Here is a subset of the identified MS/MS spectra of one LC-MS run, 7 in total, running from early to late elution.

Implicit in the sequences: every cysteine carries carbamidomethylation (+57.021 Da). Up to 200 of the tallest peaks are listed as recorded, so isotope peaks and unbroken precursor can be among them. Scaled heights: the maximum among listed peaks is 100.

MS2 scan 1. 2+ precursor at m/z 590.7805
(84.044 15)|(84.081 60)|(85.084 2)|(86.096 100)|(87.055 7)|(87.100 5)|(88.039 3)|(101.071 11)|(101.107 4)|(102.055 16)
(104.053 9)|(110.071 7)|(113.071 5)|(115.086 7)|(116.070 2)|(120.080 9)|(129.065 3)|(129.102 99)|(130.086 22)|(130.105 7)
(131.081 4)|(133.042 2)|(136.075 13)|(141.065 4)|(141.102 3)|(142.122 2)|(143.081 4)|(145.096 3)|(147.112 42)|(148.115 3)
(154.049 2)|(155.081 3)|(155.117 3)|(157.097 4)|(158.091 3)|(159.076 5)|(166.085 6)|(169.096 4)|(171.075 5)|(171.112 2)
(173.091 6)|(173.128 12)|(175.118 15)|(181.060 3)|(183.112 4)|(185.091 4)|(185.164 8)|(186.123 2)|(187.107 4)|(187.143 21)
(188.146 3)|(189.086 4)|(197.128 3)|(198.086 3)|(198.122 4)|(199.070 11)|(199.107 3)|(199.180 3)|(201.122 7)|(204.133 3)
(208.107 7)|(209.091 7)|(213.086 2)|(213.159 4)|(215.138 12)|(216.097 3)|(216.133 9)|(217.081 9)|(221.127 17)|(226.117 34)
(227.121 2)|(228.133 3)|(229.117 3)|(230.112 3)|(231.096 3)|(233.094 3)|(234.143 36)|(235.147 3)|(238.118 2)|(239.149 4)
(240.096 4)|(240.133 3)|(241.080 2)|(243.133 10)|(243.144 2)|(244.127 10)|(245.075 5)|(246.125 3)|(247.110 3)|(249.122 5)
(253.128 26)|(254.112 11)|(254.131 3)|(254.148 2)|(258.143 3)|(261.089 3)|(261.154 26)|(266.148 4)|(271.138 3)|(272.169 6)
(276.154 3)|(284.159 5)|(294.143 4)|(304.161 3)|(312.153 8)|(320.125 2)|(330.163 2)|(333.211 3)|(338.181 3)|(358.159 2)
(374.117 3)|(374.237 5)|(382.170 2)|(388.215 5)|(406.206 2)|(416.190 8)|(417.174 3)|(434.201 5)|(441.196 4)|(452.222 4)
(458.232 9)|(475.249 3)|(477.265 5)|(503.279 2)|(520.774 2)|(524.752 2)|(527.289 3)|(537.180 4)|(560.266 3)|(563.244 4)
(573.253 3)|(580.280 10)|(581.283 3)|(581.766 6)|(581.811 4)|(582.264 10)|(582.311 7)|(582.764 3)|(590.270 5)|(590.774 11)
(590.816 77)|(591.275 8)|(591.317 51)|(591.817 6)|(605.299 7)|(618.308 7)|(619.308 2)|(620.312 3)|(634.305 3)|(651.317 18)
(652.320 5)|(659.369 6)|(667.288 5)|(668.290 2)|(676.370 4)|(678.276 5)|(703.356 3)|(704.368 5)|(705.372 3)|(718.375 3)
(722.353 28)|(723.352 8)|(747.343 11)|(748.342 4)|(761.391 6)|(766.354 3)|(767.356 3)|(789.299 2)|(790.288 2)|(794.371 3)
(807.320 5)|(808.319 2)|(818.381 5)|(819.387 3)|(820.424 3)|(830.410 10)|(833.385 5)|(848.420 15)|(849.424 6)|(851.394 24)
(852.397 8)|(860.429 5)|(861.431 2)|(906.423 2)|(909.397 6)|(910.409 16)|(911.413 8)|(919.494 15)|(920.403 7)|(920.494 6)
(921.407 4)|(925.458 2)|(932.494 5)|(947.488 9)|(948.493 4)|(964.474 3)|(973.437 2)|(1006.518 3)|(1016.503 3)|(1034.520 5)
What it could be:
- ESIEAAQNYR, 0.99
Calculated monoisotopic mass: 1179.5520 Da
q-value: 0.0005
Observed mass: 1179.546 Da
Residues whose order the peaks leave open: E1-S2
Ion assignments:
y1+: 175.12
y2+: 338.18
y3+: 452.22
y4+: 580.28
y5+: 651.32
y6+: 722.35
y7+: 851.39
y8+: 964.47
b2+: 217.08
b3+: 330.16
y1-NH3+: 158.09
y7-H2O+: 833.39
b2-H2O+: 199.07
b3-H2O+: 312.15
b4-H2O+: 441.20
a1+: 102.06
a2+: 189.09
precursor-NH3++: 582.26
AAQ internal: 271.14
immonium E-H2O: 84.04
immonium L/I: 86.10
immonium N: 87.06
immonium Q: 101.07
immonium Y: 136.08
immonium L/I 13C: 87.10
y4+ 13C: 581.28
precursor-NH3++ 13C: 582.76
y5+ 13C: 652.32
y6+ 13C: 723.35
y7+ 13C: 852.40
Further peaks fit a co-eluting peptide: VRSDFVGSVSK (2+), giving y1+ 147.11, y2+ 234.14, y3+ 333.21, b4+ 458.23, y5+ 477.27, b5+ 605.30, b6+ 704.37, b7+ 761.39, b8+ 848.42, y9+ 925.46, b9+ 947.49, b10+ 1034.52

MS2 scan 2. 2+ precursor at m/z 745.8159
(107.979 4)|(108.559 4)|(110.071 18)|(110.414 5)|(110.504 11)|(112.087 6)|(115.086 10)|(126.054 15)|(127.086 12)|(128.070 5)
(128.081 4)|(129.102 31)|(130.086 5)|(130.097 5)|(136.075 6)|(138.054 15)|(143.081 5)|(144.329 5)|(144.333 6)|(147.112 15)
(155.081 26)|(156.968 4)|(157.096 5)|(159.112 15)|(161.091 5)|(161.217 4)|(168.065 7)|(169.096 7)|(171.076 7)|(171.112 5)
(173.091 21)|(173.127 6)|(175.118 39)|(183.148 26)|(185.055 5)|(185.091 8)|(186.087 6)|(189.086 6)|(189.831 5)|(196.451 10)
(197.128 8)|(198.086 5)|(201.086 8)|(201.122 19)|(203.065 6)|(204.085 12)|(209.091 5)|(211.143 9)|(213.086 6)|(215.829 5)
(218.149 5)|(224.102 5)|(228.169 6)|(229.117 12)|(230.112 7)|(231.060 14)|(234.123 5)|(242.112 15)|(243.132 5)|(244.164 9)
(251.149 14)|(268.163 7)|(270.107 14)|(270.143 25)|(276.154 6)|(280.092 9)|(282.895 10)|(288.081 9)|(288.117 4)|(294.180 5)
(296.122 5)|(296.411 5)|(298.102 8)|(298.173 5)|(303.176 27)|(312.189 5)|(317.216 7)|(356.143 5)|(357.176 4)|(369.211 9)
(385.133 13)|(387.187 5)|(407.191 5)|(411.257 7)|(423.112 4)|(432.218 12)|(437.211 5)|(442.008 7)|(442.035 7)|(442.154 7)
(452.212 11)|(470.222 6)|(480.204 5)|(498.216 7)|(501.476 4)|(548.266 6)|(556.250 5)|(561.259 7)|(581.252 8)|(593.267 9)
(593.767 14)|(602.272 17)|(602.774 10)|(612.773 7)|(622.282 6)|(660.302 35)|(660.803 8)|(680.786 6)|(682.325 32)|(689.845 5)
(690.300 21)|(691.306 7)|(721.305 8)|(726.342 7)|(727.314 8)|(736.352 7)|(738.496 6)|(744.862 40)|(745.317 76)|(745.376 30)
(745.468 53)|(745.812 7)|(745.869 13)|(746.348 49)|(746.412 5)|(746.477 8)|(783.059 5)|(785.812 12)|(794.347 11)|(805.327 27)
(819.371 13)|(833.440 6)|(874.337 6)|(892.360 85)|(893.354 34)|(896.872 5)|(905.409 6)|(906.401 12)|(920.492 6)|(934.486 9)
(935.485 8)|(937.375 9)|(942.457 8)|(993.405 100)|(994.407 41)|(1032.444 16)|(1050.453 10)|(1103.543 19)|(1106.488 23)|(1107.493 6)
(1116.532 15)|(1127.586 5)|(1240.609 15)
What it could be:
- DDGPLTSDEEEQR, 0.99
Calculated monoisotopic mass: 1489.6169 Da
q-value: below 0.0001
Observed mass: 1489.617 Da
Residues whose order the peaks leave open: none
Ion assignments:
y1+: 175.12
y2+: 303.18
y3+: 432.22
y4+: 561.26
y5+: 690.30
y6+: 805.33
y7+: 892.36
y8+: 993.41
y9+: 1106.49
y10++: 602.27
b2+: 231.06
b3+: 288.08
b4+: 385.13
b5+: 498.22
y10-H2O++: 593.27
b5-H2O+: 480.20
b6-H2O+: 581.25
a2+: 203.07
a5+: 470.22
precursor++: 745.81
GPL internal: 268.16
DGP internal: 270.11
PLT-H2O internal: 294.18
PLT internal: 312.19
GPLT internal: 369.21
immonium R-NH3: 112.09
y10++ 13C: 602.77
y5+ 13C: 691.31
y8+ 13C: 994.41
y9+ 13C: 1107.49

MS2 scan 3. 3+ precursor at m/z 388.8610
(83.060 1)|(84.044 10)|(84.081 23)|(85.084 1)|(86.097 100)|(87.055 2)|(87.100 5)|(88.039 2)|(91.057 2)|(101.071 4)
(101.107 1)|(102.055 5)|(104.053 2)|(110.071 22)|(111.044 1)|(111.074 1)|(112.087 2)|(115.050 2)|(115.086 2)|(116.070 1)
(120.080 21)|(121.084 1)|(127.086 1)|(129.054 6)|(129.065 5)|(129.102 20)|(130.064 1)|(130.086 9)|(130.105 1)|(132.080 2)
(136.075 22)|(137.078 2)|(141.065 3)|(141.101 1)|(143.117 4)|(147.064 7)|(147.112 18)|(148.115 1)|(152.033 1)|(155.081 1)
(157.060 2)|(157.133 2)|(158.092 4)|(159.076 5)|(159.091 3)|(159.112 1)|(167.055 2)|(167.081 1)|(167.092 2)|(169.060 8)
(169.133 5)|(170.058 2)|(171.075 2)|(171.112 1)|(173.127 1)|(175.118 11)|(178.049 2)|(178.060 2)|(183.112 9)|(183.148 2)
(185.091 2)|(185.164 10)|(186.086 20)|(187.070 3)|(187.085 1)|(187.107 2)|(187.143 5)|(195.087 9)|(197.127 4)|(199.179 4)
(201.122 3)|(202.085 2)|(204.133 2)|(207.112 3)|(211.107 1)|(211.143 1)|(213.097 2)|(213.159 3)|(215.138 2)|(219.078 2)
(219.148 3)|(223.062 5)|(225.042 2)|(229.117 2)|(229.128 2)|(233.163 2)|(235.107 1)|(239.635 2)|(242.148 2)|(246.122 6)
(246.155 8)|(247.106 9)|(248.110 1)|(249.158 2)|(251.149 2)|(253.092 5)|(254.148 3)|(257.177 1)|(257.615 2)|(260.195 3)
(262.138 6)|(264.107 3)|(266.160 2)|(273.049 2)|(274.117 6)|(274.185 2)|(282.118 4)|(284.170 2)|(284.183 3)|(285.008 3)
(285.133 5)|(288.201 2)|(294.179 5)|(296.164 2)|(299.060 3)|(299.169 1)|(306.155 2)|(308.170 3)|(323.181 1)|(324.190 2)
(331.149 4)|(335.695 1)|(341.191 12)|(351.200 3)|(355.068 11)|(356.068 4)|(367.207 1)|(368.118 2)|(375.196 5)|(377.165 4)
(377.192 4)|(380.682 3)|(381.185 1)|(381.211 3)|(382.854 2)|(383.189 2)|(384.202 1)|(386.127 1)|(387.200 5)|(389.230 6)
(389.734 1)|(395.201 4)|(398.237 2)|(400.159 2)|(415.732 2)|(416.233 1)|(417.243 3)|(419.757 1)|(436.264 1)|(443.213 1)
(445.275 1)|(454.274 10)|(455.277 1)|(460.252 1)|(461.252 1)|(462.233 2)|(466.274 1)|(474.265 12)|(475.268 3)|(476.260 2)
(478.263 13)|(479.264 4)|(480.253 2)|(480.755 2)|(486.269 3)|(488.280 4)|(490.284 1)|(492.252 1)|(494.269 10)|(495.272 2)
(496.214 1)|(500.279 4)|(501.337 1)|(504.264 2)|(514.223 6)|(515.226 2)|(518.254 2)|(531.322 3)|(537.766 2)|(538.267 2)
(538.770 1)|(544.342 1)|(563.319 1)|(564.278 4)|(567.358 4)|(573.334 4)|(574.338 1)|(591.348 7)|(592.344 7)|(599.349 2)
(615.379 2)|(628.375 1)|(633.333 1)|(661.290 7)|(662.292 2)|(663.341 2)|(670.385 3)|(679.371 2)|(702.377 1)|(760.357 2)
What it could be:
- QYIVFHDDK, 0.99
Calculated monoisotopic mass: 1163.5611 Da
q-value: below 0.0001
Observed mass: 1163.561 Da
Residues whose order the peaks leave open: Q1-I3
Ion assignments:
y1+: 147.11
y2+: 262.14
y3+: 377.17
y4+: 514.22
y4++: 257.62
y5+: 661.29
y5++: 331.15
y6+: 760.36
y6++: 380.68
y1-H2O+: 129.10
y1-NH3+: 130.09
y4-H2O+: 496.21
b2-H2O+: 274.12
b3-H2O+: 387.20
b4-H2O+: 486.27
b5-H2O+: 633.33
b7-H2O++: 443.21
a1+: 101.07
precursor-H2O+++: 382.85
HDD internal: 368.12
VFH internal: 384.20
FHD internal: 400.16
immonium Q-NH3: 84.04
immonium K-NH3: 84.08
immonium L/I: 86.10
immonium D: 88.04
immonium K: 101.11
immonium H: 110.07
immonium F: 120.08
immonium Y: 136.08
immonium K-NH3 13C: 85.08
immonium L/I 13C: 87.10
immonium H 13C: 111.07
immonium F 13C: 121.08
y1-H2O+ 13C: 130.11
immonium Y 13C: 137.08
y1+ 13C: 148.12
y6++ 13C: 381.19
precursor-H2O+++ 13C: 383.19
y4+ 13C: 515.23
y5+ 13C: 662.29

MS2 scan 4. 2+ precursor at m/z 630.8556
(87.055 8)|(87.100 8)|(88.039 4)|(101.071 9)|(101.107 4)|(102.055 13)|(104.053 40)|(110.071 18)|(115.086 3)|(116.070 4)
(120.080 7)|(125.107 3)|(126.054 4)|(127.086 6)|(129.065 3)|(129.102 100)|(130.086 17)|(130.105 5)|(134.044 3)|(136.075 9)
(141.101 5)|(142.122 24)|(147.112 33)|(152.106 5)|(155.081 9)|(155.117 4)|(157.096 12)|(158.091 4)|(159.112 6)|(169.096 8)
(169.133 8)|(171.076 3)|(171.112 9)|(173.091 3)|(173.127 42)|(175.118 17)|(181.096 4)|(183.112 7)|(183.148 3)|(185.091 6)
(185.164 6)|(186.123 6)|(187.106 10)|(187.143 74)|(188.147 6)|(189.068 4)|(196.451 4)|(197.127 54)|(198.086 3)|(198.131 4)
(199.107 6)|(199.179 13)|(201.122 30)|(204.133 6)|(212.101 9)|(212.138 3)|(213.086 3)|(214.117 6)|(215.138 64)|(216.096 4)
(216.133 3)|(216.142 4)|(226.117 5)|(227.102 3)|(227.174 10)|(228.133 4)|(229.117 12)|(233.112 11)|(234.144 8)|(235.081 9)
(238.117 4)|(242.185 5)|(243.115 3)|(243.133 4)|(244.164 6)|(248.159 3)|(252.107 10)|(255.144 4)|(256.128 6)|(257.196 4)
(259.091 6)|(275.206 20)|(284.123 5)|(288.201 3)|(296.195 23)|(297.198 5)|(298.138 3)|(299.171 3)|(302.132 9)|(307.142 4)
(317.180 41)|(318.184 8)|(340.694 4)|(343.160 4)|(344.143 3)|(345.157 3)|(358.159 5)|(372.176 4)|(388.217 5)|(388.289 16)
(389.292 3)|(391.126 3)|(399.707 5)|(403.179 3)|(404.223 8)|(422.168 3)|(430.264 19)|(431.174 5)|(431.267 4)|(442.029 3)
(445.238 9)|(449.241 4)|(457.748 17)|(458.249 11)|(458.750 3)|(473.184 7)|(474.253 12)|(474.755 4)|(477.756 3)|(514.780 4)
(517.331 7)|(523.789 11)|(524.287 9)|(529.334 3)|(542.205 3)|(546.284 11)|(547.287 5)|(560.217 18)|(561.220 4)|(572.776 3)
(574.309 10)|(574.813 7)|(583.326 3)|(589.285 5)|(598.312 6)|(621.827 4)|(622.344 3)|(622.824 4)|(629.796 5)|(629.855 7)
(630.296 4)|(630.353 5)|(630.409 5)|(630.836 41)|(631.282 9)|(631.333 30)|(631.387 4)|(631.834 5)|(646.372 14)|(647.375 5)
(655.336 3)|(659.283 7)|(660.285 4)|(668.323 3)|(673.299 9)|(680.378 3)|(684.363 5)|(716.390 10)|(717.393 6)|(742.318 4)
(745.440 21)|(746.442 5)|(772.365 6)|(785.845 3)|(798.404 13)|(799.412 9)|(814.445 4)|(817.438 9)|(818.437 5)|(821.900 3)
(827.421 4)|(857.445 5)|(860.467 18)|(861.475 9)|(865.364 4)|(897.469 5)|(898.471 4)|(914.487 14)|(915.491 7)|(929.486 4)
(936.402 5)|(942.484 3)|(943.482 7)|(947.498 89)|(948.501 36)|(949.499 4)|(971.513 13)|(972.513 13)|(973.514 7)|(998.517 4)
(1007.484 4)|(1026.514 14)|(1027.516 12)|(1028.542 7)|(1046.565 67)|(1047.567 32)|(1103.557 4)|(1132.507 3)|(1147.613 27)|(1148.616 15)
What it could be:
- ITVSDVEEIKK, 0.99
Calculated monoisotopic mass: 1259.6973 Da
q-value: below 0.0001
Observed mass: 1259.697 Da
Residues whose order the peaks leave open: none
Ion assignments:
y1+: 147.11
y2+: 275.21
y3+: 388.29
y4+: 517.33
y5+: 646.37
y6+: 745.44
y7+: 860.47
y8+: 947.50
y8++: 474.25
y9+: 1046.57
y9++: 523.79
y10+: 1147.61
y10++: 574.31
b2+: 215.14
y1-H2O+: 129.10
y1-NH3+: 130.09
y2-H2O+: 257.20
y8-H2O+: 929.49
y9-H2O++: 514.78
b2-H2O+: 197.13
b3-H2O+: 296.20
a2+: 187.14
precursor-NH3++: 622.34
VSD-H2O internal: 284.12
VSD internal: 302.13
DVE internal: 344.14
VEE internal: 358.16
EEI internal: 372.18
TVSD internal: 403.18
SDVE internal: 431.17
DVEE internal: 473.18
immonium D: 88.04
immonium K: 101.11
immonium E: 102.06
y1-H2O+ 13C: 130.11
a2+ 13C: 188.15
b2-H2O+ 13C: 198.13
b2+ 13C: 216.14
b3-H2O+ 13C: 297.20
y3+ 13C: 389.29
y8++ 13C: 474.76
y9++ 13C: 524.29
y10++ 13C: 574.81
y5+ 13C: 647.38
y6+ 13C: 746.44
y7+ 13C: 861.48
y8+ 13C: 948.50
y8+ 13C2: 949.50
y9+ 13C: 1047.57
y10+ 13C: 1148.62

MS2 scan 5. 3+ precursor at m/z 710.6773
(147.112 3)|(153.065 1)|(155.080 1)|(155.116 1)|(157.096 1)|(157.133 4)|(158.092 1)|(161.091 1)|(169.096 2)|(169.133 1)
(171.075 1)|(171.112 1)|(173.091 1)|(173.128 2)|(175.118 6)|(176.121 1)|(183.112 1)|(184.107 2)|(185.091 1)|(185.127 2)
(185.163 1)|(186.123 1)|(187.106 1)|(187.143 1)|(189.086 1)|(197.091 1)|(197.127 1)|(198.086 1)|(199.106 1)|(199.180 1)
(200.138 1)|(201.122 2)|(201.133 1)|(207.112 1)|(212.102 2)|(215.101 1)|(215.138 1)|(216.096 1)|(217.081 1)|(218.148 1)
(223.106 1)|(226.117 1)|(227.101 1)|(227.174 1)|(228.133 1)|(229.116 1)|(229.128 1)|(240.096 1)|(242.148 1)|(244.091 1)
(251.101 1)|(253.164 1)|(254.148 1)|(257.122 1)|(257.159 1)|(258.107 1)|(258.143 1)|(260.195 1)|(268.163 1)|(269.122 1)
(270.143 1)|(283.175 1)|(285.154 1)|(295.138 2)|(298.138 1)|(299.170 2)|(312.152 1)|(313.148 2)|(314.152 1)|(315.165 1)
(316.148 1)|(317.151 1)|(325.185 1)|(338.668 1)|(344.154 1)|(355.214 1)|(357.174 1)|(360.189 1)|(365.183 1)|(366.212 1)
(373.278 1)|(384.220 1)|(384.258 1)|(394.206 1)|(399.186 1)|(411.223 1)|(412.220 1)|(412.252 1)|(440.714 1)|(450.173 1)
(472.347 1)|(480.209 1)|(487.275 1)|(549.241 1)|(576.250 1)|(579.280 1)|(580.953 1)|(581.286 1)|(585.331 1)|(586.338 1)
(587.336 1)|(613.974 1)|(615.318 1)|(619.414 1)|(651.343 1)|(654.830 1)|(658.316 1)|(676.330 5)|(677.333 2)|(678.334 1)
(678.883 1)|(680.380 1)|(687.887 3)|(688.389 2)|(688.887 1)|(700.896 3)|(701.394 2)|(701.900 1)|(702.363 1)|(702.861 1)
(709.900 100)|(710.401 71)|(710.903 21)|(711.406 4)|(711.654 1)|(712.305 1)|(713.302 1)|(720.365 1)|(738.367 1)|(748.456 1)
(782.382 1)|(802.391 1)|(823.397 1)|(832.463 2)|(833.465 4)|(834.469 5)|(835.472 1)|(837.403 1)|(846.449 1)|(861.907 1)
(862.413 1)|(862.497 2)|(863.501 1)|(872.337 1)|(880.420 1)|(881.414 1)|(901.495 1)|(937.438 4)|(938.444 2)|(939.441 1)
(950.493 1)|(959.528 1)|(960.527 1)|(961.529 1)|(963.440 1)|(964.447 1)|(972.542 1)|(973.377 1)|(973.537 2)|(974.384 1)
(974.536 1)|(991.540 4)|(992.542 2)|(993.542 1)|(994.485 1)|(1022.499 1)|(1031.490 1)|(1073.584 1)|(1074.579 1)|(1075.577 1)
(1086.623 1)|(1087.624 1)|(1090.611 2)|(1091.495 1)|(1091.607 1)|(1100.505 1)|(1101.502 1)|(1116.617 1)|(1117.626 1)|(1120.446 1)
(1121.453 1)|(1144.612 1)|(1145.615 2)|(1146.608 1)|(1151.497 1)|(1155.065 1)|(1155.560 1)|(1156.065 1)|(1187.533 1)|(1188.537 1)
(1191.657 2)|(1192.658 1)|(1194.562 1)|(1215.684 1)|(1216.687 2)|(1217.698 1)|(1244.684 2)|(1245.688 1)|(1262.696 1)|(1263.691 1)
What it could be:
- AINISQQSTSYGGFPVDSMK, 0.99
Calculated monoisotopic mass: 2129.0099 Da
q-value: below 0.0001
Observed mass: 2129.010 Da
Residues whose order the peaks leave open: A1-I2, S5-T9, S18-M19
Ion assignments:
y1+: 147.11
y3+: 365.18
y4+: 480.21
y5+: 579.28
y6+: 676.33
y6++: 338.67
y7+: 823.40
y8+: 880.42
y8++: 440.71
y9+: 937.44
y10+: 1100.51
y11+: 1187.53
b2+: 185.13
b3+: 299.17
b4+: 412.25
y6-H2O+: 658.32
b7-NH3+: 738.37
a2+: 157.13
a4+: 384.26
PVD internal: 312.15
NIS internal: 315.17
SQQ internal: 344.15
PVDS internal: 399.19
y6+ 13C: 677.33
y6+ 13C2: 678.33
y9+ 13C: 938.44
y9+ 13C2: 939.44
y10+ 13C: 1101.50
y11+ 13C: 1188.54

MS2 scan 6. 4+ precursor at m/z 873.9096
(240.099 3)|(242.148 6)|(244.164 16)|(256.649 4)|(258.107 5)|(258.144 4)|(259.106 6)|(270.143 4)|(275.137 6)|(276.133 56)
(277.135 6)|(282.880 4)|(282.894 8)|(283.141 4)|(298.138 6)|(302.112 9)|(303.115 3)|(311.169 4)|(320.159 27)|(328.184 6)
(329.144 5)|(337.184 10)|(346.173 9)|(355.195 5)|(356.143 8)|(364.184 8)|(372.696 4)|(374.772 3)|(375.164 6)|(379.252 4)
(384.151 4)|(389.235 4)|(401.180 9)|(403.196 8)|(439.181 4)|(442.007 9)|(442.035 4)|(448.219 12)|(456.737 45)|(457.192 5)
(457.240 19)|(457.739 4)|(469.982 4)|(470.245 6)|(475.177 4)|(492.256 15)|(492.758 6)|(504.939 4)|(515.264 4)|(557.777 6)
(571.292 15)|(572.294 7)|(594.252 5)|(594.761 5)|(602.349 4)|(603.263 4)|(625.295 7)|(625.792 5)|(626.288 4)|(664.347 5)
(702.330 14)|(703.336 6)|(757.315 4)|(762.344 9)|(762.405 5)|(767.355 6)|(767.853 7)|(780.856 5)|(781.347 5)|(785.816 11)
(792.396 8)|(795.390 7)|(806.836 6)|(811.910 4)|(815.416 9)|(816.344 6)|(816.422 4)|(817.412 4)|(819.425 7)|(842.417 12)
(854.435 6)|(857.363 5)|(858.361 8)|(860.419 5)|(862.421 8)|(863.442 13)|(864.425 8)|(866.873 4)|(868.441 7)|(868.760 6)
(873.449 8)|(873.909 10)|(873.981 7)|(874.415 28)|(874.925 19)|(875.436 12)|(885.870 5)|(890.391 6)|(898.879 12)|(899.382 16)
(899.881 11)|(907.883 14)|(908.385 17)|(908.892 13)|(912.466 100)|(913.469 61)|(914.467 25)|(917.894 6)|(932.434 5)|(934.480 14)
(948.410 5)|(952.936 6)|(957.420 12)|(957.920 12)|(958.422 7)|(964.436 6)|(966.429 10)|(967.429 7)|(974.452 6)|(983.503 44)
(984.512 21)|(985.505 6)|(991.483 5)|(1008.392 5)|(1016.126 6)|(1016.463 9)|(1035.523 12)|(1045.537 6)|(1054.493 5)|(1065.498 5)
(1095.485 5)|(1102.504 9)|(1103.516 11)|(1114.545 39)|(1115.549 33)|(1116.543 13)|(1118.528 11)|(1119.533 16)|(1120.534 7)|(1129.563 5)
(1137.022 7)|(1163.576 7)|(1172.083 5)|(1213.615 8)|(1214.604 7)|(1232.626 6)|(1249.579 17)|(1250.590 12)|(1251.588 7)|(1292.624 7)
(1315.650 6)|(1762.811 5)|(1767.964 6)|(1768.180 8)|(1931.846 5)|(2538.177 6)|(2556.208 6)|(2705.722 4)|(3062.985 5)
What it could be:
- TAFQPEETSTQEFHVDETTTVMAPLMTHTGR, 0.90
Calculated monoisotopic mass: 3491.5973 Da
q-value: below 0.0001
Observed mass: 3491.609 Da
Residues whose order the peaks leave open: T1-F3, P5-T20, H28-R31
Ion assignments:
y4+: 470.25
y5+: 571.29
y6+: 702.33
y7+: 815.42
y8+: 912.47
y8++: 456.74
y9+: 983.50
y9++: 492.26
y10+: 1114.55
y10++: 557.78
y11+: 1213.62
b3+: 320.16
b4+: 448.22
precursor++++: 873.91
PEE internal: 356.14
PEET internal: 457.19
y8++ 13C: 457.24
y8++ 13C2: 457.74
y9++ 13C: 492.76
y5+ 13C: 572.29
y6+ 13C: 703.34
y7+ 13C: 816.42
y8+ 13C: 913.47
y8+ 13C2: 914.47
y9+ 13C: 984.51
y10+ 13C: 1115.55
y10+ 13C2: 1116.54

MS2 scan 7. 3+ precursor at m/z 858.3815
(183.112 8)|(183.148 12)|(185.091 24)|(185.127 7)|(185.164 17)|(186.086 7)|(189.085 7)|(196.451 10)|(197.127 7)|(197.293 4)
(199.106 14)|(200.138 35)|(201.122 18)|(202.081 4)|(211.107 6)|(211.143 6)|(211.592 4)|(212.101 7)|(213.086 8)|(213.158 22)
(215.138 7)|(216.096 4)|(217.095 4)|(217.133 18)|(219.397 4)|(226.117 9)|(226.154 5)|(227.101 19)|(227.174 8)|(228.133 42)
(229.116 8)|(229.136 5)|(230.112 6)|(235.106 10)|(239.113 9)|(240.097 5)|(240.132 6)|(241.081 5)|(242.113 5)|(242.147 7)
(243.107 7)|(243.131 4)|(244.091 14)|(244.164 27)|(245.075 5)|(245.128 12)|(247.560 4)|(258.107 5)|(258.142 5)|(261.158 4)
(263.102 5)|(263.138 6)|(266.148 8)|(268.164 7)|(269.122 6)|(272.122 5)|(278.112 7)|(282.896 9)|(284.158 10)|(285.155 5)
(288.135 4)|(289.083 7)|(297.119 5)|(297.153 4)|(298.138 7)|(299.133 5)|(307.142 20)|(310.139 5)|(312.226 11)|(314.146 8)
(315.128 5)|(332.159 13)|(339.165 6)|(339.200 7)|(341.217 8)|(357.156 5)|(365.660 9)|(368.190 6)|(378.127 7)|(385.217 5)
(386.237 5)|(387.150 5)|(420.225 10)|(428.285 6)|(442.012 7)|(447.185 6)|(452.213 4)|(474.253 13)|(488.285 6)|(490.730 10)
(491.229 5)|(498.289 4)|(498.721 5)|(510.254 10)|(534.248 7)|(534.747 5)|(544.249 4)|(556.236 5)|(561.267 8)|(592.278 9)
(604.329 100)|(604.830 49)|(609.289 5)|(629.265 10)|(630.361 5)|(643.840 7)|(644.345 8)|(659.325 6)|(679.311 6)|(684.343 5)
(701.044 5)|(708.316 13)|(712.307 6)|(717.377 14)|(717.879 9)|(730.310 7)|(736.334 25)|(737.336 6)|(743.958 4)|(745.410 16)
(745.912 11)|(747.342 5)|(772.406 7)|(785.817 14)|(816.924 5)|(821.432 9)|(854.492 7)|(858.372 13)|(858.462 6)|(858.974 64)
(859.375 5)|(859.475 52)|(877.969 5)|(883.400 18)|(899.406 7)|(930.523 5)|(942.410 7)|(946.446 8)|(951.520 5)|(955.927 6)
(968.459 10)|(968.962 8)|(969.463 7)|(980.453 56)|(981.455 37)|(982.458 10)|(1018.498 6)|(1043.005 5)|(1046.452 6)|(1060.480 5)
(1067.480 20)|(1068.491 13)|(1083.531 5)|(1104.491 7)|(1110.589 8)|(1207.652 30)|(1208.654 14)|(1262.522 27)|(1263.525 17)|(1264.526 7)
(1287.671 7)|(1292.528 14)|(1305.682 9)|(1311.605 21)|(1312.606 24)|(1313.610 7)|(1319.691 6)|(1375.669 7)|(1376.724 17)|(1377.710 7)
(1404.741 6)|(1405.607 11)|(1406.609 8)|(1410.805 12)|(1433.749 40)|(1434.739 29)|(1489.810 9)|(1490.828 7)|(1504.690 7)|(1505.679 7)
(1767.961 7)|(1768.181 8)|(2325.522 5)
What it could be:
- HTQDFTQTSTDPFSPFGSSSGWR, 0.99
Calculated monoisotopic mass: 2572.1255 Da
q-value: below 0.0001
Observed mass: 2572.123 Da
Residues whose order the peaks leave open: H1-T2, Q3-F5, Q7-S9, T10-D11, P12-F13, S19-R23
Ion assignments:
y5+: 592.28
y6+: 679.31
y7+: 736.33
y8+: 883.40
y9+: 980.45
y9++: 490.73
y10+: 1067.48
y10++: 534.25
y12+: 1311.61
b2+: 239.11
b5+: 629.27
b6+: 730.31
b6++: 365.66
b9+: 1046.45
b11+: 1262.52
b6-H2O+: 712.31
precursor+++: 858.37
y9++ 13C: 491.23
y10++ 13C: 534.75
y7+ 13C: 737.34
y9+ 13C: 981.46
y9+ 13C2: 982.46
y10+ 13C: 1068.49
b11+ 13C: 1263.53
b11+ 13C2: 1264.53
y12+ 13C: 1312.61
y12+ 13C2: 1313.61

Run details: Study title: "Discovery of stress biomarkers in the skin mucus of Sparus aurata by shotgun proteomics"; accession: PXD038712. Organism of origin: Sparus aurata. Sample conditions: material: skin mucus; treatment: hypoxia. For digestion, trypsin was used. Instrument: Q Exactive.